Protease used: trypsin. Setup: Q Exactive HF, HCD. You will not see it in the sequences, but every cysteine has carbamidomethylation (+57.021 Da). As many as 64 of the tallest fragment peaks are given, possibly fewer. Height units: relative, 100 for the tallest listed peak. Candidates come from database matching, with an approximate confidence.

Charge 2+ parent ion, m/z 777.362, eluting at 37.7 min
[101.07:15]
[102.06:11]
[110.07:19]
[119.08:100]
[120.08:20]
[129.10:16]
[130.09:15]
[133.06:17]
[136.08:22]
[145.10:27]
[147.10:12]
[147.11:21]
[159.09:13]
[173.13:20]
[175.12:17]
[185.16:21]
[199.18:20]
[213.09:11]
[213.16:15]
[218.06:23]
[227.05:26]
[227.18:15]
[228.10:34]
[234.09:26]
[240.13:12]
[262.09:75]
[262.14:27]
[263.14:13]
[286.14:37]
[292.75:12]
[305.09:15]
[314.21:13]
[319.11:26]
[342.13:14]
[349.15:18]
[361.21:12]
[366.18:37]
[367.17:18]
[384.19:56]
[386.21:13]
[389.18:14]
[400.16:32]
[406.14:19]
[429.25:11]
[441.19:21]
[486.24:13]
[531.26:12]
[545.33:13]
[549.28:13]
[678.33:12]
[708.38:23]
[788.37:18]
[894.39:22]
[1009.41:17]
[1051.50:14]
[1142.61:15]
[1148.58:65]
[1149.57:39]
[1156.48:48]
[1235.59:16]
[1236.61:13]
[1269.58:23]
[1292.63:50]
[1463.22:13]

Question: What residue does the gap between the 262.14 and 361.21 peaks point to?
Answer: Gap: 99.07 | Match: valine (V) | Residue mass: 99.07

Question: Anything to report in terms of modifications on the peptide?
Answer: No.

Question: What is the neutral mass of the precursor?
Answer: 1552.709 Da, where the mass equals 2 times (m/z − 1.00728).

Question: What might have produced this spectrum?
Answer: TCGSPDEVYALVDK
Probability: 99%

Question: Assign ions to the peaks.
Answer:
| m/z | ion |
|---|---|
| 262.09 | b2 |
| 1148.58 | y10 |
| 1292.63 | y12 |
| 262.14 | y2 |
| 234.09 | a2 |
| 319.11 | b3 |
| 708.38 | y6 |
| 136.08 | immonium Y |
| 147.11 | y1 |
| 406.14 | b4 |
| 129.10 | y1-H2O |
| 130.09 | y1-NH3 |
| 305.09 | int CGS |
| 342.13 | int PDE |
| 545.33 | y5 |
| 361.21 | y3 |
| 102.06 | immonium E |

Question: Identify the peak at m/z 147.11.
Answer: m/z 147.11, ion y1, the last residue (K), charge 1+.

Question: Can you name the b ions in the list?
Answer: b2, b3 and b4.

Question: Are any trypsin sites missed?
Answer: Zero.

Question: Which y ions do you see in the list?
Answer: y1, y2, y3, y5, y6, y10 and y12.